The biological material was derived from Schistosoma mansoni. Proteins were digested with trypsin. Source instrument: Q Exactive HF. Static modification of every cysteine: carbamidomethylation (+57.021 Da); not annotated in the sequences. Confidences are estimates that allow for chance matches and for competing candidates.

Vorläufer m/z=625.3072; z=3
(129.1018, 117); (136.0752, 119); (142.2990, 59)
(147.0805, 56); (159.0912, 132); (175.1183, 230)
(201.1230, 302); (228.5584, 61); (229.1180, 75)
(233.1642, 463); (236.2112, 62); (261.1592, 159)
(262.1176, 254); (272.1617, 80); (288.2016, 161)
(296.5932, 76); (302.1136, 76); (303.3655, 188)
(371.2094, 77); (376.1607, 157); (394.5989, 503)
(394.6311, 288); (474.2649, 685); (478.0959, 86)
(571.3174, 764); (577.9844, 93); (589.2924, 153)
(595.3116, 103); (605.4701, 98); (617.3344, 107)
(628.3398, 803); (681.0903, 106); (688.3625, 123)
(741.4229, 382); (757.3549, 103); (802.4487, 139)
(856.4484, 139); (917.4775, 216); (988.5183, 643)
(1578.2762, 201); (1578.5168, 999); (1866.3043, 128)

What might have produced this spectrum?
{"FNNVEWDLDLGPGEIR": "high"}

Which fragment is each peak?
m/z 159.09: Imm-W
m/z 175.12: y1
m/z 262.12: b2
m/z 288.20: y2
m/z 376.16: b3
m/z 474.26: y4
m/z 571.32: y5
m/z 628.34: y6
m/z 741.42: y7
m/z 856.45: y8